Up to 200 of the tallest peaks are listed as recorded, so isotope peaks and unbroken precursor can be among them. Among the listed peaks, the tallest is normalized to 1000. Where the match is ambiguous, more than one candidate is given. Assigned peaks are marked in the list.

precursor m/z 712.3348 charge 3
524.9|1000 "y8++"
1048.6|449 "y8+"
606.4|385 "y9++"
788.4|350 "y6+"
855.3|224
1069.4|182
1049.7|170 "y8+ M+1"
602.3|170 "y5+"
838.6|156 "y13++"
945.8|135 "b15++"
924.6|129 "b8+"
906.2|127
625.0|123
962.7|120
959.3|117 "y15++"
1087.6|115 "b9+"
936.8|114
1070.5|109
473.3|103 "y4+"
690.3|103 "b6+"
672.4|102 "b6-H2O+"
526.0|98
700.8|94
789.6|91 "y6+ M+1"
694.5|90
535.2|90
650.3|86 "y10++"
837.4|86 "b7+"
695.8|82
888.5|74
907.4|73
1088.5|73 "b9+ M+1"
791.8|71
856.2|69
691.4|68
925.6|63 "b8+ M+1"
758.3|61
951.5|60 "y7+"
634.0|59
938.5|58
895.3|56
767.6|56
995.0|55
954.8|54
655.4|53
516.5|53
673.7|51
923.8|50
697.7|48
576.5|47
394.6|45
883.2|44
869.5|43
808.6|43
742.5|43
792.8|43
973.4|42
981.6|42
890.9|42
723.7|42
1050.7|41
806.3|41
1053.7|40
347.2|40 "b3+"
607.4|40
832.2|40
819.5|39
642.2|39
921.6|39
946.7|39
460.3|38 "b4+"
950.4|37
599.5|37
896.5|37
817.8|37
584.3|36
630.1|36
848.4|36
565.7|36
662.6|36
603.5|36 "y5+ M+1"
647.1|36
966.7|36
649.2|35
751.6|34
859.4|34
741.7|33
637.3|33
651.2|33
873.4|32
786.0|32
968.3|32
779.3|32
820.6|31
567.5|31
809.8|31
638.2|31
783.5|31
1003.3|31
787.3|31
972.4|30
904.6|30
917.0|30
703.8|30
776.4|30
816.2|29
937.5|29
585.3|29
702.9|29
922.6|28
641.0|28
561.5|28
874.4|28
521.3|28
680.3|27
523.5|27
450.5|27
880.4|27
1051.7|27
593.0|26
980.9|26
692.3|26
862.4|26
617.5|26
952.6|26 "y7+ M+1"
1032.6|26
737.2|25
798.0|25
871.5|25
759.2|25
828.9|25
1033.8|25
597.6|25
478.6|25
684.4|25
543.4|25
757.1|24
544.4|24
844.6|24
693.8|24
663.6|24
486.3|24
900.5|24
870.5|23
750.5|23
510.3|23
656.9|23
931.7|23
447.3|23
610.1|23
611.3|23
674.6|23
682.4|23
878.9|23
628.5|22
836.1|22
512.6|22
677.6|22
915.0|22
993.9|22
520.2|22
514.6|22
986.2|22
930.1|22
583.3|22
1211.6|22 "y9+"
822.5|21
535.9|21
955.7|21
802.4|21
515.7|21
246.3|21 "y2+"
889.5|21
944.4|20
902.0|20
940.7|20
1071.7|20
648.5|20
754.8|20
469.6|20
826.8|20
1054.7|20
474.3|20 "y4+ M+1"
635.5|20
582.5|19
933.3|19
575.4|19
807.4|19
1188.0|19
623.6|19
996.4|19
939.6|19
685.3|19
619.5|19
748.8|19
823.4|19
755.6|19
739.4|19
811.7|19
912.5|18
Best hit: SMQLTEFSYPYWENIAR
Probability: 99%
Calculated mass: 2133.9830 Da; Share of listed intensity explained: 39%; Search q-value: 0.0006; Protein: MacB-like periplasmic core domain (SAMN02745229_00489, A0A1M5T4Y0); Position in protein: 352-368; Precursor neutral mass: 2133.983 Da

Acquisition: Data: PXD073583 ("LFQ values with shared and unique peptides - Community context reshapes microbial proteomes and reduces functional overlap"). Digested with trypsin. Dissociation method: CID. MS2 resolution: low (0.5 m/z tolerance).